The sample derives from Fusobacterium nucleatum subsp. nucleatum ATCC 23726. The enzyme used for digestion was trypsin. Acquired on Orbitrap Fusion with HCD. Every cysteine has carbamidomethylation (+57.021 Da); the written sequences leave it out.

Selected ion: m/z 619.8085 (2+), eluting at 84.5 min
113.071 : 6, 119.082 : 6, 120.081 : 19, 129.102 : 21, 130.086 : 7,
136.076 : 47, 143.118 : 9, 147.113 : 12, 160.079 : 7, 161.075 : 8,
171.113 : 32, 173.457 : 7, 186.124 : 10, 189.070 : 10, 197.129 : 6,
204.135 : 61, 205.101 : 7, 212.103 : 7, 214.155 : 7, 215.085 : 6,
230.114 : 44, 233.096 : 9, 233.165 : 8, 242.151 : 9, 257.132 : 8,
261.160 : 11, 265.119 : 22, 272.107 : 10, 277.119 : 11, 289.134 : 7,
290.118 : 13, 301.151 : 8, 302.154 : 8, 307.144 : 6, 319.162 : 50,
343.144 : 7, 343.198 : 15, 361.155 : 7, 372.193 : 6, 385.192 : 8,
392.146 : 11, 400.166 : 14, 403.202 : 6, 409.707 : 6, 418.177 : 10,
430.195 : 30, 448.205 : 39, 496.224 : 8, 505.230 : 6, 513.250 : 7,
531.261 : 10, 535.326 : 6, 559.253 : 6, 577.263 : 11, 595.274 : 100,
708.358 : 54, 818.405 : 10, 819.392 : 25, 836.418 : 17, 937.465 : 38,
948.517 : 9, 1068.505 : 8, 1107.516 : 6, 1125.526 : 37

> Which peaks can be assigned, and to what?
120.081 is imm. F, 129.102 is y1-H2O+, 130.086 is y1-NH3+, 143.118 is a2+, 147.113 is y1+, 161.075 is internal-GM-CO, 171.113 is b2+, 186.124 is y2-H2O+, 189.070 is internal-GM, 204.135 is y2+, 205.101 is internal-MT-CO, 212.103 is internal-TQ-H2O, 214.155 is internal-QI-CO, 215.085 is internal-MT-H2O, 230.114 is internal-TQ, 233.096 is internal-MT, 233.165 is internal-IF-CO, 242.151 is internal-QI, 261.160 is internal-IF, 272.107 is internal-GMT-H2O, 277.119 is internal-FE, 289.134 is y5-H2O++, 290.118 is internal-GMT, 301.151 is y3-H2O+, 302.154 is b3+, 319.162 is y3+, 343.144 is internal-MTQ-H2O, 343.198 is internal-TQI, 361.155 is internal-MTQ, 385.192 is b4-H2O+, 392.146 is internal-FED, 403.202 is b4+, 409.707 is y7-H2O++, 418.177 is internal-GMTQ, 430.195 is y4-H2O+, 448.205 is y4+, 505.230 is internal-IFED, 513.250 is b5-H2O+, 531.261 is b5+, 577.263 is y5-H2O+, 595.274 is y5+, 708.358 is y6+, 818.405 is y7-H2O+, 819.392 is y7-NH3+, 836.418 is y7+, 937.465 is y8+, 1068.505 is y9+, 1107.516 is y10-H2O+, 1125.526 is y10+

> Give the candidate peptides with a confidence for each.
IGMTQIFEDGK (prob. 0.99)

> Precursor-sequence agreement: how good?
The error is +0.9 ppm relative to the theoretical m/z of 619.8079.

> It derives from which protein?
Large ribosomal subunit protein uL3 (rplC, Q8RIF5), residues 9 to 19.

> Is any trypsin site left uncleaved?
The peptide contains none.

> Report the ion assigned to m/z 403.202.
m/z 403.202 corresponds to b4+, i.e. the first 4 residues (IGMT), charge 1+.